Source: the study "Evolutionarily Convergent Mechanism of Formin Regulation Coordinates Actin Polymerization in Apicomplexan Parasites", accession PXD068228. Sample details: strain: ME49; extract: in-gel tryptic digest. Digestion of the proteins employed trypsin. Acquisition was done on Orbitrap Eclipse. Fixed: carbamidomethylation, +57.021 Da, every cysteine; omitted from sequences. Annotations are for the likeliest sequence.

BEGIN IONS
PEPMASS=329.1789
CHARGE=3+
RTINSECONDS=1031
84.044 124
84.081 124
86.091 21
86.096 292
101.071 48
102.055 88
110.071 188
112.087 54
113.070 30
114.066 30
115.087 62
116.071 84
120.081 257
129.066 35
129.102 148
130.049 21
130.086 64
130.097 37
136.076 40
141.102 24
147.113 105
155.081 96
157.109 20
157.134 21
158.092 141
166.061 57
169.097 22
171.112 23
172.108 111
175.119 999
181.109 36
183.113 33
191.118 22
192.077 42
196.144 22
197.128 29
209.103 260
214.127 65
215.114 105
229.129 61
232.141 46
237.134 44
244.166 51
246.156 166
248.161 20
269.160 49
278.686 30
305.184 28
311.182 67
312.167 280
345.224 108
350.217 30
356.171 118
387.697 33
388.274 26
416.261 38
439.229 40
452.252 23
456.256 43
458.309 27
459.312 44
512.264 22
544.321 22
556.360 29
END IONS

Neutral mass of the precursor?
Evaluating 3 × (m/z − 1.00728) gives 984.515 Da.

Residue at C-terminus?
R, that is, arginine.

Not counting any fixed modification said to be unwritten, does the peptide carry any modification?
Modifications to report: none.

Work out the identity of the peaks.
175.12: y1; 246.16: y2; 345.22: y3; 209.10: b2; 356.17: b3; 512.26: b5; 157.11: y1-H2O; 158.09: y1-NH3; 229.13: y2-NH3; 456.26: y4-H2O; 181.11: a2; 171.11: internal VA; 84.04: imm. E-H2O; 102.06: imm. E; 110.07: imm. H; 112.09: imm. R-NH3; 120.08: imm. F

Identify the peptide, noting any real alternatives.
AHFVGEVAR
Est. probability: 99%
Runners-up: -